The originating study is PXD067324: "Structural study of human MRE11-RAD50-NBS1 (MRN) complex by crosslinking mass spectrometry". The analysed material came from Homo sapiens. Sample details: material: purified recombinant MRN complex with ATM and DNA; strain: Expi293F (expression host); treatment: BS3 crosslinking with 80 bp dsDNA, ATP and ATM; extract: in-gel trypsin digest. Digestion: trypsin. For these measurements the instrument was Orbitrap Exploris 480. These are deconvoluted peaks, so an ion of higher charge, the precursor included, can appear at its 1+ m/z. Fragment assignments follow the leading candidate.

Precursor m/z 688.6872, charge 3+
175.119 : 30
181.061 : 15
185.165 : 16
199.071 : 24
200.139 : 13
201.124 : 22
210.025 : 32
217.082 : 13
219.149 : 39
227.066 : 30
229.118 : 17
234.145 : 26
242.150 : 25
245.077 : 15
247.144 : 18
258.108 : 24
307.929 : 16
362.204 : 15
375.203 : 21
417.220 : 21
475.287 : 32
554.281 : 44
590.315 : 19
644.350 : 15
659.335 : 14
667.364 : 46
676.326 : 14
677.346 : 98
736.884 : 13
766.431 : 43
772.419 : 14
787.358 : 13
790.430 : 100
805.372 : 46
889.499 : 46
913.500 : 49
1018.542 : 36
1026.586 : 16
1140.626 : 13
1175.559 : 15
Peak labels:
201.124 int. IS
219.149 a2
229.118 int. EV
234.145 y2
242.150 int. LQ
247.144 b2
258.108 int. QE
362.204 y3
375.203 b3
475.287 y4
590.315 y5
659.335 y6-H2O
676.326 b6
677.346 y6
772.419 y7-H2O
787.358 b7-H2O
790.430 y7
805.372 b7
889.499 y8
1018.542 y9
1175.559 b10
Possible peptides:
#1 VFQTEAELQEVISDLQSK | 99%
Precursor error: -1.2 ppm; Share of listed intensity explained: 58%; Bonds covered: 12 of 17; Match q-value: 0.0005; From protein: DNA repair protein RAD50 (RAD50, Q92878); Order taken from the database: V1-F2, T4-A6, L8-Q9, S17-K18